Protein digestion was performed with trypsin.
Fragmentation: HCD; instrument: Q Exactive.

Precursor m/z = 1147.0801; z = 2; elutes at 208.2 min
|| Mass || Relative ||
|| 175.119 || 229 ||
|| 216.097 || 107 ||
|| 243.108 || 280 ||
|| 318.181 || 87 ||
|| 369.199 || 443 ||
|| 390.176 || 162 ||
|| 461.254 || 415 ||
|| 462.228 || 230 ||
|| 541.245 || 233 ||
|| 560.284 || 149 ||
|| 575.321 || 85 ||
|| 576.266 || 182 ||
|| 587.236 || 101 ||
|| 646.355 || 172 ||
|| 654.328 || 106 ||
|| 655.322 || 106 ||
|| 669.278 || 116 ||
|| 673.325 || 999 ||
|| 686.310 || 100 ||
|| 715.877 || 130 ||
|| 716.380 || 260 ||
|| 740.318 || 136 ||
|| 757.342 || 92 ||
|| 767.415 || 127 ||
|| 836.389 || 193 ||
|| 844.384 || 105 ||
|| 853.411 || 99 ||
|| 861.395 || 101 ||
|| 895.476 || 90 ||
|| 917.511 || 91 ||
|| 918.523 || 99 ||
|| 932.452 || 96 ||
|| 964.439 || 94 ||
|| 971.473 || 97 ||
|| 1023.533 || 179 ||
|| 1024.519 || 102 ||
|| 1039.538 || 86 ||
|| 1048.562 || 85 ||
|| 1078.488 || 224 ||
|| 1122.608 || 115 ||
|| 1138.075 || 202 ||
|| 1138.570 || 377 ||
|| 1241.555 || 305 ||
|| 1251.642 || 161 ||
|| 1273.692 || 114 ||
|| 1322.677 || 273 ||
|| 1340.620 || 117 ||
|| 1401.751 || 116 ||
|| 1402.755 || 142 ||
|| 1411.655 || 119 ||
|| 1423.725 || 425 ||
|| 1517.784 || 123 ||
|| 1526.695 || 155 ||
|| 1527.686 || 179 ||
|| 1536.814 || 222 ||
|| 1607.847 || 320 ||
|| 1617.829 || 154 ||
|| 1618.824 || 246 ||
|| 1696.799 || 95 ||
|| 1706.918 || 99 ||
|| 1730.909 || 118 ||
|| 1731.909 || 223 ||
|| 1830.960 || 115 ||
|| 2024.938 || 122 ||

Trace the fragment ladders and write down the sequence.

The precursor at m/z 1147.0801, charge 2+, has a neutral mass of 2292.146 Da.

The y ladder begins at 19.018 (water plus a proton) and is read from the C-terminus:
y1 175.119: +156.101 = R
y2 369.199: +194.080 = H(+57.02)
y4 541.245: +172.046 = a gap consistent with D + G
y5 654.328: +113.083 = L/I
y6 767.415: +113.087 = L/I
y7 895.476: +128.061 = Q
y8 1023.533: +128.057 = Q
y9 1122.608: +99.075 = V
y10 1251.642: +129.034 = E
y11 1322.677: +71.035 = A
y12 1423.725: +101.048 = T
y13 1536.814: +113.089 = L/I
y14 1607.847: +71.033 = A
y15 1706.918: +99.071 = V
How far from the last y ion to MH+? 586.23 = a gap, not read here

b series | from N-terminus | start H+ (1.007):
b2 216.097: +215.090 = a gap consistent with N + T, or Q + S
b? 587.236: +371.139 = a gap, not read here
b? 686.310: +99.074 = V
b? 757.342: +71.032 = A
b? 971.473: +214.131 = a gap consistent with L/I + T

What the steps support is [215.090][371.139]VALTAEVQQLL[172.046]H[+57.0215]R; they leave the rest open. L stands for leucine or isoleucine, which have the same mass.

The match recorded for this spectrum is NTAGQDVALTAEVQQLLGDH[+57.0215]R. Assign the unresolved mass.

NT weighs 215.091, for the gap of 215.090.
AGQD weighs 371.144, for the gap of 371.139.
GD weighs 172.048, for the gap of 172.046.
The whole peptide comes to 2292.146 Da, against 2292.146 measured.

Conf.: strong
Marked peaks:
* 175.12 = y1
* 216.10 = b2
* 369.20 = y2
* 541.25 = y4
* 587.24 = b6
* 654.33 = y5
* 669.28 = b7-NH3
* 686.31 = b7
* 740.32 = b8-NH3
* 757.34 = b8
* 767.42 = y6
* 853.41 = b9-NH3
* 895.48 = y7
* 971.47 = b10
* 1023.53 = y8
* 1039.54 = y19 2+
* 1122.61 = y9
* 1138.08 = p-H2O 2+
* 1138.57 = p-NH3 2+
* 1251.64 = y10
* 1322.68 = y11
* 1423.73 = y12
* 1536.81 = y13
* 1607.85 = y14
* 1706.92 = y15